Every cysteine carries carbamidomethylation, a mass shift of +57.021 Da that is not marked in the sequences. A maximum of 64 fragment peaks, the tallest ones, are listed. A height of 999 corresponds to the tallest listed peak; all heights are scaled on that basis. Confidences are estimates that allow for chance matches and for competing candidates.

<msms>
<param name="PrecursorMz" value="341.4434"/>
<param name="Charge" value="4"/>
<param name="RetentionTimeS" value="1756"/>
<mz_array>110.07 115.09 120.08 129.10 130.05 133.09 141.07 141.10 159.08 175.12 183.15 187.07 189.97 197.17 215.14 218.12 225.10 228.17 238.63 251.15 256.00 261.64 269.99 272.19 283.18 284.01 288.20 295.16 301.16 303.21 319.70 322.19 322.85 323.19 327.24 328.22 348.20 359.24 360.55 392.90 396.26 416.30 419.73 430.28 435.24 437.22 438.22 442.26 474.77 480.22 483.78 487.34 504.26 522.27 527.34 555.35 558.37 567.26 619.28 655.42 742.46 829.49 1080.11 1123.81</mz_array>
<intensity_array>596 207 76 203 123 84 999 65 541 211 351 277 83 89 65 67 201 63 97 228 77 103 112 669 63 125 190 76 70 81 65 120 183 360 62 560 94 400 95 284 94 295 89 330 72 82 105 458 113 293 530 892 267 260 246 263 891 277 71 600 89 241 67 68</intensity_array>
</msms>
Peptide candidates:
  AN(deam)PLHSSPAALRK (99%)
Modifications: deamidation on N2 | Molecular formula: C59H99N19O18 | Calculated monoisotopic mass: 1361.7415 Da | Mass error: +2.2 ppm | Observed mass: 1361.744 Da | Residues whose order the peaks leave open: A1-N2, R12-K13
Matched peaks: 303.21 is y2 +RK; 416.30 is y3 +L; 487.34 is y4 +A; 558.37 is y5 +A; 655.42 is y6 +P; 328.22 is y6++; 742.46 is y7 +S; 829.49 is y8 +S; 483.78 is y9++ +H; 322.85 is y9+++; 360.55 is y10+++ +L; 392.90 is y11+++ +P; 187.07 is b2 +AN(deam); 129.10 is y1-H2O; 319.70 is y6-NH3++; 474.77 is y9-H2O++; 522.27 is b11-NH3++; 159.08 is a2; 225.10 is int HS; 251.15 is int LH; 348.20 is int PLH; 110.07 is Imm-H

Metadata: Source species: Homo sapiens. Digestion of the proteins employed trypsin. How were the ions fragmented? By HCD.